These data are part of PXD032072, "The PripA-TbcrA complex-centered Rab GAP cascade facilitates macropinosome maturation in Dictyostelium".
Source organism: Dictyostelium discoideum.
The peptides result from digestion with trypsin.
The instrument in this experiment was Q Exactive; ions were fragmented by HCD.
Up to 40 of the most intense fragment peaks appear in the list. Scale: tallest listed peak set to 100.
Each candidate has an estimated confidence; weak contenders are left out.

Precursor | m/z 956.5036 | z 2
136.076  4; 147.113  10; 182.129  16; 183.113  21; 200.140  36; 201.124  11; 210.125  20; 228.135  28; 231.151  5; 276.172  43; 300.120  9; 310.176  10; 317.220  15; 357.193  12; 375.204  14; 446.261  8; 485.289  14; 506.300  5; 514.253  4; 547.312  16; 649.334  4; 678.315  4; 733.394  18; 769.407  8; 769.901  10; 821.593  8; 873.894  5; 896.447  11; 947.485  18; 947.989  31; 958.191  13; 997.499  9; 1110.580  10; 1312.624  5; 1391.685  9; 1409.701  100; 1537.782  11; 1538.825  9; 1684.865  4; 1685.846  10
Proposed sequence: QVFKPSDLTYWTEGLK (0.99)
Elemental formula: C90H134N20O26 | Share of listed intensity explained: 80% | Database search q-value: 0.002 | Source protein: PH domain-containing protein DDB_G0275795 (DDB_G0275795, Q1ZXL0) | Position in protein: 197-212 | Taxon: Dictyostelium discoideum | Measured neutral mass: 1910.993 Da | Termini: one end was not made by the enzyme | Residues the ladder does not order: Q1-V2, S6-D7, G14-L15
Fragment assignments: imm. Y = 136.076 | y1 = 147.113 | a2 = 200.140 | b2-H2O = 210.125 | b2 = 228.135 | internal-FK = 276.172 | internal-PSD = 300.120 | y3 = 317.220 | b3-H2O = 357.193 | b3 = 375.204 | y4 = 446.261 | b4-H2O = 485.289 | internal-PSDLT = 514.253 | y5 = 547.312 | y6 = 733.394 | y13²⁺ = 769.407 | y13²⁺ isotope = 769.901 | y7 = 896.447 | p-H2O²⁺ = 947.485 | p-NH3²⁺ = 947.989 | y8 = 997.499 | y9 = 1110.580 | y11 = 1312.624 | y12-H2O = 1391.685 | y12 = 1409.701 | y13 = 1537.782 | y14 = 1684.865